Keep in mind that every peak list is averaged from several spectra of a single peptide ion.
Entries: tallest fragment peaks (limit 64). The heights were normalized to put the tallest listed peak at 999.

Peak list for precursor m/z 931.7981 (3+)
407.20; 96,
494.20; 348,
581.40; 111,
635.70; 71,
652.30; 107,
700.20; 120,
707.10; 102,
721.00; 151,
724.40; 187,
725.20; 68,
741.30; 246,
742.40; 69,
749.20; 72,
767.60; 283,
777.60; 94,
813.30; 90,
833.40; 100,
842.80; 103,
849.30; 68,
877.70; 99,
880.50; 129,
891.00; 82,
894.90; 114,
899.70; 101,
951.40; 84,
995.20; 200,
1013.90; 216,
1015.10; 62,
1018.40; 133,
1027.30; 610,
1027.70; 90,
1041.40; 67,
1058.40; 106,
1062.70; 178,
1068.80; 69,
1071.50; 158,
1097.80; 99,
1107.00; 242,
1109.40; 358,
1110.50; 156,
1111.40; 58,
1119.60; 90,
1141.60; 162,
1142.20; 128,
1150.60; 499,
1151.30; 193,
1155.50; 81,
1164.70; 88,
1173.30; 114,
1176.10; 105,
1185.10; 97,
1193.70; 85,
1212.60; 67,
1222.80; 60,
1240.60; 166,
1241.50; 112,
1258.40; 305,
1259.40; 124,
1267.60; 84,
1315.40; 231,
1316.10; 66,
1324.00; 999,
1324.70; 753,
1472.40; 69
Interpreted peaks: y3 = 407.20, y4 = 494.20, y5 = 581.40, y6 = 652.30, b14 2+ = 721.00, b8 = 741.30, b8 M+1 = 742.40, y7-H2O = 749.20, b15 2+ = 777.60, b16 2+ = 842.80, y8 = 880.50, b17-H2O 2+ = 891.00, b10 = 951.40, y9 = 995.20, b19 2+ = 1013.90, y18 2+ = 1027.30, y19 2+ or b20-H2O 2+ = 1062.70, b20 2+ = 1071.50, b21 2+ = 1107.00, y10 = 1109.40, y10 M+1 = 1110.50, y20 2+ = 1119.60, b22-H2O 2+ = 1141.60, b22 2+ = 1150.60, y21 2+ = 1155.50, b12 = 1164.70, b23-H2O 2+ = 1185.10, y11 = 1240.60, y11 M+1 = 1241.50, b24-H2O 2+ = 1258.40, b24 2+ = 1267.60, b25 2+ = 1324.00
Best match: VLSANANAPLNVEM[+15.9949]IMNDIDASSFIK
P(correct): 99%
Modifications: oxidation on M14; Theoretical neutral mass: 2792.3725 Da; Protein: Heat shock protein homolog pss1 (pss1, O59838); Residues: 279-304; Organism: Schizosaccharomyces pombe; Order taken from the database: V1-N5, N7-A8, P9-L10, N11-V12, E13-M14

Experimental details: Sampled organism(s): Schizosaccharomyces pombe. The fragmentation method was CID. Fragment masses are of low resolution, good to about 0.5 m/z.